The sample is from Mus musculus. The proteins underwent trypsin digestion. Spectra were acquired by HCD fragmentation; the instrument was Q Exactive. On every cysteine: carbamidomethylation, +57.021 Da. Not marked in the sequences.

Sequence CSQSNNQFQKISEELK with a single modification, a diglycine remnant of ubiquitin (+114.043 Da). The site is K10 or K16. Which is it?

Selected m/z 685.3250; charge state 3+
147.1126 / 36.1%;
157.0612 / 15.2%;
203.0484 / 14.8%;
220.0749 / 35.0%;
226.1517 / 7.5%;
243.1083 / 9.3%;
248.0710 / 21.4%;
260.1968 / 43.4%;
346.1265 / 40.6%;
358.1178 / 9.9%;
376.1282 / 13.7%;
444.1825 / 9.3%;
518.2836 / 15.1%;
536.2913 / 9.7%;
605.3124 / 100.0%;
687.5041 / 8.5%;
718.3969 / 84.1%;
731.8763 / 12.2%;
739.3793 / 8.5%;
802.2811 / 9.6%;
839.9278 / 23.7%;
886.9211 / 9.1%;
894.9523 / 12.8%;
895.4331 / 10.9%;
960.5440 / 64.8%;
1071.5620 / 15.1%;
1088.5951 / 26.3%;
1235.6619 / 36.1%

Compatible with y2 at 260.1968, y5 at 605.3124 and y6 at 718.3969: K10. Not compatible: K16. The site of modification is K10; the peptide is CSQSNNQFQK(gg)ISEELK.

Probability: 99%
Interpreted peaks: y1 (147.1126), a2 (220.0749), int NQ (243.1083), b2 (248.0710), y2 (260.1968), int SEE (346.1265), b3-H2O (358.1178), b3 (376.1282), int QSNN (444.1825), y4 (518.2836), y8-NH3 2+ (536.2913), y5 (605.3124), y6 (718.3969), y11 2+ (739.3793), b7-NH3 (802.2811), y13 2+ (839.9278), y14-H2O 2+ (894.9523), y14-NH3 2+ (895.4331), y7 (960.5440), y8-NH3 (1071.5620), y8 (1088.5951), y9 (1235.6619)